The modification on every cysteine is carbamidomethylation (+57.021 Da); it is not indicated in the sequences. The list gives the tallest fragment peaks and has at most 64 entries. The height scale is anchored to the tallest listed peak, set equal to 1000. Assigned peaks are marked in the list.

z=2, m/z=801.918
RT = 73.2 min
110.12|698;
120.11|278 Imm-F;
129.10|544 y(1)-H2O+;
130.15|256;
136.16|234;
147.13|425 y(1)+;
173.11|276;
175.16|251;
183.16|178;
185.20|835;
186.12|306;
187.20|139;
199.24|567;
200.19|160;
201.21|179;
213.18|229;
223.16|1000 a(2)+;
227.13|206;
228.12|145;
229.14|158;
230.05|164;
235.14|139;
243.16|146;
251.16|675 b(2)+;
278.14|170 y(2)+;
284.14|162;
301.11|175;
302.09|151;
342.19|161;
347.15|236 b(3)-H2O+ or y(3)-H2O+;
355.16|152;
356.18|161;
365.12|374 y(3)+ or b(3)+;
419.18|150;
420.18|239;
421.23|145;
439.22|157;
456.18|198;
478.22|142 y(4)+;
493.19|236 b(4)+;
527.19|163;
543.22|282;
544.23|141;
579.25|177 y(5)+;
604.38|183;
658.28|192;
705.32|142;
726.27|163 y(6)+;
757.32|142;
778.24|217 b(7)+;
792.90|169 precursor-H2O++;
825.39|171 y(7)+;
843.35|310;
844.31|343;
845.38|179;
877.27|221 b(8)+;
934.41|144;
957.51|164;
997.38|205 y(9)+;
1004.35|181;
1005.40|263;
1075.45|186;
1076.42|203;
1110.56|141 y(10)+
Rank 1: HINQIGDVFTLSMK [99%]
Chemical formula: C71H115N19O21S; Explained intensity: 35%; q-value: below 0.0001; Neutral mass: 1601.821 Da

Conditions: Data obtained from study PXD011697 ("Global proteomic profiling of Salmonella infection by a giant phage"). Species of origin: Salmonella phage SPN3US. Experimental condition: material: cells; medium: M9CA medium with glucose. Digest: trypsin. Acquisition was done on Orbitrap Fusion Lumos. Fragment masses are of low resolution, good to about 0.5 m/z.